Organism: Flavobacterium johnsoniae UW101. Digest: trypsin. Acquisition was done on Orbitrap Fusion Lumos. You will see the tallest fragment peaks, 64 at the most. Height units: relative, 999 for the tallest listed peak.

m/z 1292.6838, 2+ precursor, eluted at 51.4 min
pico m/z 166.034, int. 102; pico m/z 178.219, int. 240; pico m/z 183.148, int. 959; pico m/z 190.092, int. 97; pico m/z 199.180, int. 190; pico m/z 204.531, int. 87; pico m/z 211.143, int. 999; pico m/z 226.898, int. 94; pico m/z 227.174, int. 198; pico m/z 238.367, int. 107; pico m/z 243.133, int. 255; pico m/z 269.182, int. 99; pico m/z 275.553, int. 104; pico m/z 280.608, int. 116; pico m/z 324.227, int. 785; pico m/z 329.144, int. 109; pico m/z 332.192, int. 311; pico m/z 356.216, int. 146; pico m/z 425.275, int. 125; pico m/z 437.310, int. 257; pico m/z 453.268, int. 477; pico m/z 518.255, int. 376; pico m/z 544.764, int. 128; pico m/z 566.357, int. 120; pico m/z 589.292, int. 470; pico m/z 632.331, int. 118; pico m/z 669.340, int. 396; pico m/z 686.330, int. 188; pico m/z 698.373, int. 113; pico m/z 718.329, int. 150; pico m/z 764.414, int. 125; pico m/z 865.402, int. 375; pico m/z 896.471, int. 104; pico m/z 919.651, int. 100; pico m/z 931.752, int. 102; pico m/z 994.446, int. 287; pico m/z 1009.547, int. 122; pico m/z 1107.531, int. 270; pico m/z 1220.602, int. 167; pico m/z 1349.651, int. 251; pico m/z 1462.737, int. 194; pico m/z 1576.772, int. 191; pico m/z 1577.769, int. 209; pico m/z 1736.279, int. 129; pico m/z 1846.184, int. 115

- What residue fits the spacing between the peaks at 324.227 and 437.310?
  The spacing of 113.083 matches leucine or isoleucine (L/I), whose residue mass is 113.084.

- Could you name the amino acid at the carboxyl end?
  Lysine (K)

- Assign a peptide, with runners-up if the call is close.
  LLPIIETDLNIEIIEFEAGEANK - 99%

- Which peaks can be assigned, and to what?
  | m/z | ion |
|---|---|
| 183.148 | internal LP-CO |
| 199.180 | a2 |
| 211.143 | internal LP |
| 227.174 | b2 |
| 243.133 | internal IE |
| 324.227 | b3 |
| 329.144 | internal AGEA |
| 332.192 | y3 |
| 356.216 | internal IIE |
| 437.310 | b4 |
| 453.268 | internal PIIE |
| 518.255 | y5 |
| 589.292 | y6 |
| 669.340 | internal PIIETD |
| 718.329 | y7 |
| 865.402 | y8 |
| 994.446 | y9 |
| 1107.531 | y10 |
| 1220.602 | y11 |
| 1349.651 | y12 |
| 1462.737 | y13 |
| 1576.772 | y14 |
| 1577.769 | y14 isotope |